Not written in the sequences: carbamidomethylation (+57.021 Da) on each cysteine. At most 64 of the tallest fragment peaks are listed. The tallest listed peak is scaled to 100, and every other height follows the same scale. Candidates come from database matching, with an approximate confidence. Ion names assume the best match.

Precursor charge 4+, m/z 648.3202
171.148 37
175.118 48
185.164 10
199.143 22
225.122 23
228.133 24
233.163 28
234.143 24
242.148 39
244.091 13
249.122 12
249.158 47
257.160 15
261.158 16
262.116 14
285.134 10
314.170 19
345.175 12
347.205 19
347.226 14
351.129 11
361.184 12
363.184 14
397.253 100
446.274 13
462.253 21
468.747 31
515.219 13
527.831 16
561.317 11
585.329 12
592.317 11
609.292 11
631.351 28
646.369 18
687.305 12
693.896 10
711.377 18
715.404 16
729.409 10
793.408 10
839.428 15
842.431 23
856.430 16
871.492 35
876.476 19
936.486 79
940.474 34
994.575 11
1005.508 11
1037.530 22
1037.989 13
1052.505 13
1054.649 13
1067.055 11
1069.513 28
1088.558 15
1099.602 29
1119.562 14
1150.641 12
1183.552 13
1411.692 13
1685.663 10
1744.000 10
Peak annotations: 225.12 [b2-NH3], 234.14 [y2], 242.15 [b2], 347.23 [y3], 462.25 [y4], 561.32 [y5], 842.43 [y8], 1088.56 [y10], 1411.69 [y13]
Ranked matches:
1. LQYIFETHFHADFVSGHVDLSK | 0.90
Precursor mass error: -5.2 ppm | Matched intensity: 14% | Cleavages seen: 8 of 21 | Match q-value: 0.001 | From protein: Beta-lactamase domain protein (Fjoh_4881, A5FA92) | Location: 47-68 | Species: Flavobacterium johnsoniae | Precursor neutral mass: 2589.252 Da | Residues whose order the peaks leave open: L1-Q2, Y3-F9, H10-D12, F13-V14, S15-H17, S21-K22

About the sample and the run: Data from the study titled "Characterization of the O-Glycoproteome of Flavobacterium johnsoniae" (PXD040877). Taxonomy: Flavobacterium johnsoniae UW101. The sample: strain: UW101; material: soluble fraction; extract: SDS-PAGE gel bands, trypsin digest. The proteins had been digested by trypsin. Spectra from Orbitrap Fusion Lumos.